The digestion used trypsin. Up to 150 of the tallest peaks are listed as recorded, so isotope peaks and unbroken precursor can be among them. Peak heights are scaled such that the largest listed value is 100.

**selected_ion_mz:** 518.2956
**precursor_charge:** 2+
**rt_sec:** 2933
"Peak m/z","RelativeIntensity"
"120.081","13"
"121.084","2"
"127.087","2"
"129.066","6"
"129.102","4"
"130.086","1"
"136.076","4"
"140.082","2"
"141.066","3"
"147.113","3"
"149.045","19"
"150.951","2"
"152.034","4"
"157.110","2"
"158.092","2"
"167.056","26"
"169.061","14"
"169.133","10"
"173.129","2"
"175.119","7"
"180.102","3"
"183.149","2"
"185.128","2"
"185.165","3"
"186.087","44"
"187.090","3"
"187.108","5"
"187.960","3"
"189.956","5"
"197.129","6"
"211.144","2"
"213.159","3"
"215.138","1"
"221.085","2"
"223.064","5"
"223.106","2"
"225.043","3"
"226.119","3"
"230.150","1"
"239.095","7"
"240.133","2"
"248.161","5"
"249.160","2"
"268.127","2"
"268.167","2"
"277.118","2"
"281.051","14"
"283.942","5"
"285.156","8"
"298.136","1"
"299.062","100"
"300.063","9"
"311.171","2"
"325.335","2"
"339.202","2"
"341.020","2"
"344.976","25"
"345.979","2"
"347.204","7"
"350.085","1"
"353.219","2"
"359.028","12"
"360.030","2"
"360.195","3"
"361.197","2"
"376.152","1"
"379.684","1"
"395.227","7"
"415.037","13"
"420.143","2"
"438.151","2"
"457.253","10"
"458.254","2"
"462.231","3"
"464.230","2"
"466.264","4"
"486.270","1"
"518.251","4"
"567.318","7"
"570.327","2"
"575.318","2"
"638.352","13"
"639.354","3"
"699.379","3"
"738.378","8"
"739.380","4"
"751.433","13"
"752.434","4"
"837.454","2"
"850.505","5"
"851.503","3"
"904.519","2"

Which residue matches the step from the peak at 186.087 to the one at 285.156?
A difference of 99.069 is observed; it matches valine (V), residue mass 99.068.

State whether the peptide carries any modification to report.
No.

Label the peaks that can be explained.
120.081 imm(F), 121.084 imm(F) isotope, 129.102 y1-H2O, 130.086 y1-NH3, 147.113 y1, 158.092 a2, 169.061 b2-NH3, 186.087 b2, 187.090 b2 isotope, 230.150 y2-H2O, 248.161 y2, 268.127 b3-NH3, 285.156 b3, 311.171 y6-NH3^2+, 395.227 y3, 466.264 y4, 567.318 y5, 570.327 b6, 638.352 y6, 639.354 y6 isotope, 751.433 y7, 752.434 y7 isotope, 850.505 y8, 851.503 y8 isotope

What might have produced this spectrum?
- GQVLATAFTK (secure, 99%)

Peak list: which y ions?
y1, y2, y3, y4, y5, y6, y7 and y8.